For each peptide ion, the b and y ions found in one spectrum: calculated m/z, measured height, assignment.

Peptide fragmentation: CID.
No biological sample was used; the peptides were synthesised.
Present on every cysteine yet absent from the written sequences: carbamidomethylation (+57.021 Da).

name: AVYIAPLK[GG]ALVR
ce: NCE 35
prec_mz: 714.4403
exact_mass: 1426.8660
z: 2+
masses: [274.187, 334.176, 387.271, 447.260, 455.795, 458.309, 491.314, 518.297, 547.856, 629.388, 700.446, 813.531, 910.583, 970.572, 981.620, 1094.704, 1154.693, 1253.762, 1257.768]
heights: [0.03, 0.17, 0.02, 0.13, 0.17, 0.06, 0.15, 0.17, 0.07, 0.32, 0.04, 0.02, 1.00, 0.02, 0.50, 0.06, 0.02, 0.02, 0.02]
assignment: ["y2", "b3", "y3", "b4", "y7 2+", "y4", "y8 2+", "b5", "y9 2+", "y10 2+", "y5", "y6", "y7", "b8", "y8", "y9", "b10", "b11", "y10"]

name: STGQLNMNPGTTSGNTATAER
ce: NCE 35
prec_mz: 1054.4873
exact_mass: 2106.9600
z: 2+
masses: [375.199, 476.246, 487.251, 547.283, 601.294, 648.331, 732.334, 762.374, 811.365, 819.396, 846.377, 867.907, 906.428, 931.937, 943.430, 960.447, 1000.452, 1007.475, 1010.971, 1101.499, 1108.523, 1165.544, 1202.547, 1262.597, 1289.579, 1376.640, 1460.643, 1507.681, 1561.691, 1621.724, 1632.728, 1733.776, 1734.807, 1804.813, 1933.856]
heights: [0.02, 0.05, 0.01, 0.04, 0.02, 0.04, 0.06, 0.03, 0.07, 0.09, 0.16, 0.04, 0.16, 0.02, 0.02, 0.08, 0.02, 0.15, 0.02, 0.04, 0.05, 0.05, 0.03, 1.00, 0.02, 0.29, 0.02, 0.09, 0.02, 0.09, 0.03, 0.02, 0.04, 0.01, 0.02]
assignment: ["y3", "y4", "b5", "y5", "b6", "y6", "b7", "y7", "y16 2+", "y8", "b8", "y17 2+", "y9", "y18 2+", "b9", "y19 2+", "b10", "y10", "y20 2+", "b11", "y11", "y12", "b12", "y13", "b13", "y14", "b15", "y15", "b16", "y16", "b17", "b18", "y17", "b19", "b20"]

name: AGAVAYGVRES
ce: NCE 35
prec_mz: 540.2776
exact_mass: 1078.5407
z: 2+
masses: [200.103, 235.092, 299.171, 370.208, 391.194, 423.235, 440.730, 476.248, 487.756, 490.262, 533.272, 547.283, 590.293, 689.362, 710.347, 781.384, 845.463, 880.452, 974.505]
heights: [0.12, 0.05, 0.24, 0.35, 0.49, 0.11, 0.06, 0.06, 0.95, 0.19, 0.13, 0.80, 0.11, 0.29, 1.00, 0.78, 0.28, 0.08, 0.03]
assignment: ["b3", "y2", "b4", "b5", "y3", "b9 2+", "y8 2+", "y9 2+", "b10 2+", "y4", "b6", "y5", "b7", "b8", "y6", "y7", "b9", "y8", "b10"]

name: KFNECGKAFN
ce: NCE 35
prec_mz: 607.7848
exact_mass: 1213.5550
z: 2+
masses: [268.645, 276.171, 280.129, 351.166, 390.214, 432.705, 468.224, 470.203, 479.261, 519.256, 536.283, 541.758, 543.737, 679.287, 696.313, 736.308, 825.356, 864.403, 935.440, 939.399, 1082.509, 1086.467]
heights: [0.04, 0.05, 0.14, 0.04, 0.04, 0.04, 0.16, 0.02, 0.04, 0.33, 0.14, 1.00, 0.04, 0.21, 0.23, 0.12, 0.09, 0.40, 0.21, 0.25, 0.16, 0.30]
assignment: ["y5 2+", "b2", "y2", "y3", "b3", "b7 2+", "b8 2+", "y8 2+", "y4", "b4", "y5", "b9 2+", "y9 2+", "b5", "y6", "b6", "y7", "b7", "b8", "y8", "b9", "y9"]

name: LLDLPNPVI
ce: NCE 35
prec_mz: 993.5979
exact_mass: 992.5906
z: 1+
masses: [328.223, 342.202, 442.266, 455.286, 539.319, 552.339, 652.403, 666.382, 763.435, 767.430, 862.503, 880.514]
heights: [0.18, 0.08, 0.07, 0.08, 1.00, 0.03, 0.11, 0.28, 0.04, 0.06, 0.37, 0.10]
assignment: ["y3", "b3", "y4", "b4", "y5", "b5", "y6", "b6", "b7", "y7", "b8", "y8"]

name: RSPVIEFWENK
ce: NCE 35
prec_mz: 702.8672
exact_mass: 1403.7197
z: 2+
masses: [244.140, 261.156, 390.198, 415.232, 440.262, 508.272, 553.346, 572.793, 576.278, 581.301, 629.814, 682.388, 723.346, 829.457, 852.389, 965.473, 1015.536, 1144.579, 1161.594, 1248.626, 1258.621]
heights: [0.12, 0.29, 0.08, 0.01, 0.15, 0.05, 0.41, 0.03, 0.22, 0.01, 0.02, 0.75, 0.32, 0.60, 0.19, 0.09, 0.56, 1.00, 0.11, 0.09, 0.24]
assignment: ["b2", "y2", "y3", "b7 2+", "b4", "b8 2+", "b5", "b9 2+", "y4", "y9 2+", "b10 2+", "b6", "y5", "b7", "y6", "y7", "b8", "b9", "y9", "y10", "b10"]

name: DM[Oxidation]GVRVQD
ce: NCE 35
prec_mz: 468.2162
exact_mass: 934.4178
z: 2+
masses: [134.045, 262.103, 263.070, 320.091, 337.185, 361.172, 401.697, 410.703, 419.159, 517.273, 575.261, 616.341, 673.363, 674.329, 802.388]
heights: [0.01, 0.09, 0.27, 0.08, 0.03, 0.16, 1.00, 0.08, 0.33, 0.47, 0.15, 0.06, 0.73, 0.41, 0.07]
assignment: ["y1", "y2", "b2", "b3", "y6 2+", "y3", "b7 2+", "y7 2+", "b4", "y4", "b5", "y5", "y6", "b6", "b7"]

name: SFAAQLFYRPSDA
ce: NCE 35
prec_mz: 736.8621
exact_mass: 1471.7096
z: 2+
masses: [235.108, 306.145, 377.182, 389.167, 505.241, 542.782, 545.268, 548.775, 584.293, 591.309, 618.325, 619.812, 634.825, 692.338, 693.346, 708.331, 765.393, 855.400, 928.456, 968.484, 1084.557, 1096.542, 1167.579, 1238.616]
heights: [0.02, 0.04, 0.04, 0.49, 0.04, 0.04, 0.54, 0.01, 0.02, 0.02, 0.17, 0.09, 0.04, 0.21, 0.13, 0.35, 0.10, 0.46, 0.26, 0.21, 1.00, 0.09, 0.04, 0.04]
assignment: ["b2", "b3", "b4", "y4", "b5", "b9 2+", "y5", "y9 2+", "y10 2+", "b10 2+", "b6", "y11 2+", "b11 2+", "b12 2+", "y12 2+", "y6", "b7", "y7", "b8", "y8", "b9", "y9", "y10", "y11"]

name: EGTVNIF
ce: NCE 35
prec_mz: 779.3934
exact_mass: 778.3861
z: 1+
masses: [393.213, 492.282, 501.230, 614.314]
heights: [0.06, 0.04, 0.11, 1.00]
assignment: ["y3", "y4", "b5", "b6"]

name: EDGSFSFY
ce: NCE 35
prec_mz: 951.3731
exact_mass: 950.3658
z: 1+
masses: [302.098, 329.150, 389.130, 416.182, 536.199, 563.250, 623.231, 650.282, 707.304, 770.299]
heights: [0.02, 0.12, 0.06, 0.06, 0.18, 0.15, 0.27, 0.04, 0.15, 1.00]
assignment: ["b3", "y2", "b4", "y3", "b5", "y4", "b6", "y5", "y6", "b7"]

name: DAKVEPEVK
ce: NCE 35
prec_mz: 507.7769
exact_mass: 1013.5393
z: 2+
masses: [147.113, 187.071, 246.181, 315.166, 350.697, 375.224, 385.190, 414.235, 414.745, 434.724, 450.263, 472.277, 543.277, 601.319, 640.330, 700.388, 769.373, 828.483, 868.441]
heights: [0.05, 0.02, 0.20, 0.06, 0.01, 0.02, 0.04, 0.22, 0.58, 0.06, 1.00, 0.47, 0.22, 0.28, 0.05, 0.64, 0.25, 0.05, 0.24]
assignment: ["y1", "b2", "y2", "b3", "y6 2+", "y3", "b7 2+", "b4", "y7 2+", "b8 2+", "y8 2+", "y4", "b5", "y5", "b6", "y6", "b7", "y7", "b8"]

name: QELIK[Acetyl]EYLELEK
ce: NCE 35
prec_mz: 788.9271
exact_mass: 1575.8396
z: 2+
masses: [258.108, 276.155, 371.193, 389.239, 484.277, 518.282, 547.292, 594.811, 603.834, 631.366, 654.382, 660.376, 724.898, 794.429, 923.472, 946.488, 1059.572, 1093.578, 1188.615, 1206.662, 1301.699, 1319.746, 1430.741]
heights: [0.07, 0.04, 0.10, 0.13, 0.11, 0.26, 0.10, 0.03, 0.20, 0.18, 0.06, 0.11, 0.01, 0.19, 0.76, 0.04, 0.08, 1.00, 0.07, 0.23, 0.03, 0.21, 0.07]
assignment: ["b2", "y2", "b3", "y3", "b4", "y4", "y8 2+", "b9 2+", "y9 2+", "y5", "b5", "y10 2+", "y11 2+", "y6", "y7", "b7", "b8", "y8", "b9", "y9", "b10", "y10", "b11"]

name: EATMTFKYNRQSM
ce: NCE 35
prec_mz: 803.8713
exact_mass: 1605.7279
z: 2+
masses: [399.682, 521.250, 534.223, 537.263, 587.787, 621.800, 635.293, 653.308, 681.291, 685.830, 703.831, 729.346, 739.350, 798.356, 926.451, 1073.520, 1086.492, 1174.567]
heights: [0.02, 0.05, 0.03, 0.05, 0.03, 0.02, 0.06, 0.08, 0.02, 0.02, 0.08, 0.05, 1.00, 0.06, 0.09, 0.08, 0.03, 0.06]
assignment: ["y6 2+", "y4", "b5", "y8 2+", "y9 2+", "b10 2+", "y5", "y10 2+", "b6", "b11 2+", "y11 2+", "b12 2+", "y12 2+", "y6", "y7", "y8", "b9", "y9"]